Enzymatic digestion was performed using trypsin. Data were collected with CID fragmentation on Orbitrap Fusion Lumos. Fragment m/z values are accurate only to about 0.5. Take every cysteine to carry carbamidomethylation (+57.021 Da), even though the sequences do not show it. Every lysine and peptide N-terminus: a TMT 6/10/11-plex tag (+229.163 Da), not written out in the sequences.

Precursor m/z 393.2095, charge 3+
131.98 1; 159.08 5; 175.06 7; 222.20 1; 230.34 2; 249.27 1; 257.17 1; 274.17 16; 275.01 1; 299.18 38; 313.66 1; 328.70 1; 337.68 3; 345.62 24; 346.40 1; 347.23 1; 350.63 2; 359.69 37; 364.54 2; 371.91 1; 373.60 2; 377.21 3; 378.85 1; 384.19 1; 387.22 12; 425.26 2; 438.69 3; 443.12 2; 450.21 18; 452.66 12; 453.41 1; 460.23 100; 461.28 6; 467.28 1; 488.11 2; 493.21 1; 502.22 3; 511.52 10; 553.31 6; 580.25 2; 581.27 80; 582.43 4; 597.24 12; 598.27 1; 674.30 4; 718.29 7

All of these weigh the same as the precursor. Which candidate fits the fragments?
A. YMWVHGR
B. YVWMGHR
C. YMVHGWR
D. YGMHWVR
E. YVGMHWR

Pick D, YGMHWVR. Tally of matched b and y ions: 2 for A, 2 for B, 2 for C, 13 for D and 3 for E.

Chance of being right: 99%
Explained peaks: 460.23 y3, 581.27 b3, 299.18 y4^2+, 359.69 b4^2+, 450.21 b2, 274.17 y2, 597.24 y4, 387.22 prec-H2O^3+, 452.66 b5^2+, 718.29 b4, 175.06 y1, 461.28 y3 isotope, 553.31 a3, 159.08 immonium W, 582.43 b3 isotope, 502.22 b6^2+, 350.63 b4-H2O^2+, 598.27 y4 isotope